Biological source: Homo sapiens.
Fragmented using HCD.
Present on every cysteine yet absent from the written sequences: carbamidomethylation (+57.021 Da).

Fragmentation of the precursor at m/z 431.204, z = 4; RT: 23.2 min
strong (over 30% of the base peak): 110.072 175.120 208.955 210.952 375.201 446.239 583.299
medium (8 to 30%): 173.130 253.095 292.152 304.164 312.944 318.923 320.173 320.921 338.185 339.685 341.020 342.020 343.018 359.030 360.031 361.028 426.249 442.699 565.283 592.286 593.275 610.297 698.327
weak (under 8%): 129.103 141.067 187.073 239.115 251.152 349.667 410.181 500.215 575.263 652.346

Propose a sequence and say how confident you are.
1) SLHTGNLDGEDHAAER - near certain

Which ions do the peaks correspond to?
175.12 (y(1)) | 304.16 (y(2)) | 375.20 (y(3)) | 446.24 (y(4)) | 583.30 (y(5)) | 292.15 (y(5)++) | 698.33 (y(6)) | 349.67 (y(6)++) | 442.70 (y(8)++) | 500.22 (y(9)++) | 338.19 (b(3)) | 610.30 (b(6)) | 565.28 (y(5)-H2O) | 320.17 (b(3)-H2O) | 592.29 (b(6)-H2O) | 593.28 (b(6)-NH3) | 173.13 (a(2)) | 187.07 (internal GE) | 239.12 (internal HT) | 251.15 (internal LH) | 253.10 (internal DH) | 410.18 (internal HTGN) | 110.07 (H immonium)